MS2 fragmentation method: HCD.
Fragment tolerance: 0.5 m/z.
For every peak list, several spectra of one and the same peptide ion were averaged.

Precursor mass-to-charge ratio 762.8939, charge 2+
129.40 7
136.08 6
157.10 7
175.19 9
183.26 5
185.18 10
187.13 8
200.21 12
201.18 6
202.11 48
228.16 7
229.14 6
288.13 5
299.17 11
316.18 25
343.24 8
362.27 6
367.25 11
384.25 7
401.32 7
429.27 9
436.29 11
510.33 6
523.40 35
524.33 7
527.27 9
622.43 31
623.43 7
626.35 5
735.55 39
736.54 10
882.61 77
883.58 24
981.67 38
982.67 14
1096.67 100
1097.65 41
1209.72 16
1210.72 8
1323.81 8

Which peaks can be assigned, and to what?
y_1 (175.19), y_4 (436.29), y_5 (523.40), y_6 (622.43), y_7 (735.55), y_8 (882.61), y_9 (981.67), y_10 (1096.67), y_11 (1209.72), y_12 (1323.81), b_2 (202.11), b_3 (316.18), b_4 (429.27), y_1-H2O (157.10), y_3-NH3 (362.27), b_2-NH3 (185.18), b_3-NH3 (299.17), b_5-NH3 (527.27), b_6-NH3 (626.35), a_3 (288.13), a_4 (401.32), y_5 isotope (524.33), y_6 isotope (623.43), y_7 isotope (736.54), y_8 isotope (883.58), y_9 isotope (982.67), y_10 isotope (1097.65), y_11 isotope (1210.72)

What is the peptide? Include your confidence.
{"SNNIDVFLVSGGFR": 0.99}

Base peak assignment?
The signal at m/z 1096.67 is annotated y_10: the last 10 residues (DVFLVSGGFR), charge 1+.

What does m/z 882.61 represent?
The m/z 882.61 peak is y_8, meaning the last 8 residues (FLVSGGFR), charge 1+.

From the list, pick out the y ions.
y1, y4, y5, y6, y7, y8, y9, y10, y11 and y12.